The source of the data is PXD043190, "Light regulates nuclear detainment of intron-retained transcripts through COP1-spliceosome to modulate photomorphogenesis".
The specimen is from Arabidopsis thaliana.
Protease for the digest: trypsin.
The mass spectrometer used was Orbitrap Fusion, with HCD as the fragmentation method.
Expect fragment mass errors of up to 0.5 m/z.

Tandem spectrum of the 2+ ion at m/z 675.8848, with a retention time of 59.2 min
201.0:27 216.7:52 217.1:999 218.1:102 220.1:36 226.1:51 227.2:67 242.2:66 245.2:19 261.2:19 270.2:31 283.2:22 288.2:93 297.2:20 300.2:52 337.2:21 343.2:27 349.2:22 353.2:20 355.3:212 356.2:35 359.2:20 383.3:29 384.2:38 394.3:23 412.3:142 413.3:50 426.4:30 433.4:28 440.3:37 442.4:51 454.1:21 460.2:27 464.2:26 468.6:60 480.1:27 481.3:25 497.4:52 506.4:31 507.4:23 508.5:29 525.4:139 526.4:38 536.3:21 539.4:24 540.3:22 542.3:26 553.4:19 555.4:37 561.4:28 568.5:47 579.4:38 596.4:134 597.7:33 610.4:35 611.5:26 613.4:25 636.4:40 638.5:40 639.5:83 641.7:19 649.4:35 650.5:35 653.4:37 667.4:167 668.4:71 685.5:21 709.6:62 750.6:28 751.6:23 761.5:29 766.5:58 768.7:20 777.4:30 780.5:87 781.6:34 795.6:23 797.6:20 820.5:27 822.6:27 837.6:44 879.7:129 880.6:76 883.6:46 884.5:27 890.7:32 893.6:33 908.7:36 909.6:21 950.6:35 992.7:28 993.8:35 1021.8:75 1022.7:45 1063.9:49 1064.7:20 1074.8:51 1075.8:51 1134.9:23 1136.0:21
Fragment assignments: 217.1 = y2 +PT, 288.2 = y3 +A, 359.2 = y4 +A, 227.2 = b2 +II, 355.3 = b3 +Q, 750.6 = b7, 879.7 = b8 +E, 992.7 = b9 +L, 270.2 = y3-18, 337.2 = b3-18, 356.2 = b3 isotope, 880.6 = b8 isotope
ID: IIQLPQGELAAPT
ID confidence: 99%
Modified residues: none | Intensity explained: 33% | Backbone bonds with an ion: 7 of 12 | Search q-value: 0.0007 | Observed mass: 1349.755 Da | Termini: one end was not made by the enzyme